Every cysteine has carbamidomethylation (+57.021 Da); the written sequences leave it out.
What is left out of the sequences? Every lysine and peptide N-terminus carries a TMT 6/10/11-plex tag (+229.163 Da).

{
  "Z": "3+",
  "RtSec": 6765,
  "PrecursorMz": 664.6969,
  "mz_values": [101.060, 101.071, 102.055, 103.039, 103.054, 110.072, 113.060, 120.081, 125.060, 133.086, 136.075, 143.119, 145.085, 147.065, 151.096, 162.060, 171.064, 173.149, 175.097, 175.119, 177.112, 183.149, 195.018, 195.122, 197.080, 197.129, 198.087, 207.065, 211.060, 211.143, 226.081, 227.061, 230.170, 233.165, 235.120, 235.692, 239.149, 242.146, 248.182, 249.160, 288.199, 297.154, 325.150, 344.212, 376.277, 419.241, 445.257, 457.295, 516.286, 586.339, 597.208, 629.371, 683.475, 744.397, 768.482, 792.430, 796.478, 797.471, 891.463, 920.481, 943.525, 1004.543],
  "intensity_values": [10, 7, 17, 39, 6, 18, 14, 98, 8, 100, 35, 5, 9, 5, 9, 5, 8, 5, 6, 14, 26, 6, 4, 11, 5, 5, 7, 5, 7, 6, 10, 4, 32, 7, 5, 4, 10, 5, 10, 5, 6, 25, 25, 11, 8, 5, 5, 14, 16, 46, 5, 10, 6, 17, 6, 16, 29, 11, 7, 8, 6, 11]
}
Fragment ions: 120.08 [imm F], 586.34 [b3], 136.08 [imm Y], 230.17 [tag ion], 796.48 [b5], 102.06 [imm E], 792.43 [y6], 516.29 [y4], 175.12 [y1], 457.30 [b2], 344.21 [b1], 629.37 [y5], 920.48 [y7], 101.07 [imm Q], 768.48 [a5], 288.20 [y2]
Proposed peptide: NLEPLFEQYINNLR (confidence 99%)
Molecular formula: C88[13C]4H143N22[15N]O26
Calculated mass: 1991.0679 Da
Precursor mass error: +0.5 ppm
Share of listed intensity explained: 41%
Precursor neutral mass: 1991.069 Da
Termini: one end was not made by the enzyme

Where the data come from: The specimen is from Equus caballus. Sample conditions: material: saliva; mixed conditions: acute abdominal disease and healthy horses with pooled internal standard. Digestion was done with trypsin. The peptides were measured on Q Exactive Plus.